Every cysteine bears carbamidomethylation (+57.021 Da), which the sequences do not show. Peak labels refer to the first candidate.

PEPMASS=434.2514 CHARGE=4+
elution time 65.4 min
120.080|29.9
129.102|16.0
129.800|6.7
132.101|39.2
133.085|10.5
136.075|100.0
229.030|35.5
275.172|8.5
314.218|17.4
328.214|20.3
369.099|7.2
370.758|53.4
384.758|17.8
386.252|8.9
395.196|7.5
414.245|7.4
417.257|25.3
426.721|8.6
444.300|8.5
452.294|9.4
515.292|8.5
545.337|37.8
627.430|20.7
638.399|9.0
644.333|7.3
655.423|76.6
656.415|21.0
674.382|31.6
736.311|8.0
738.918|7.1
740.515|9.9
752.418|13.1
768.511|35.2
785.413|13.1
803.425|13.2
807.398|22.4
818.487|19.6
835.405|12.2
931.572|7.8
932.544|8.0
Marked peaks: y1 = 132.101; imm Y = 136.075; b6^2 = 328.214; b7^2 = 384.758; internal-RISG = 414.245; y5 = 545.337; a6 = 627.430; b6-NH3 = 638.399; b6 = 655.423; y6 = 674.382; a7 = 740.515; b13^2 = 752.418; b7 = 768.511; y7-H2O = 785.413; y7 = 803.425; b8 = 931.572
Best hit: KRISGLIYEETRGVL [99%]
Elemental formula: C77H132N22O23; Intensity explained: 55%; Bonds covered: 7 of 14; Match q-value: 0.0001; Source protein: Histone H4 (H4C1, P62805); Precursor neutral mass: 1732.976 Da; Stretches of unproven order: K1-L6, T11-G13

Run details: Sampled organism(s): Homo sapiens. Sample conditions: material: frontal cortex; clinical group: Alzheimer's disease. Peptides were generated by digestion with Lys-N. Measured on Orbitrap Eclipse (HCD).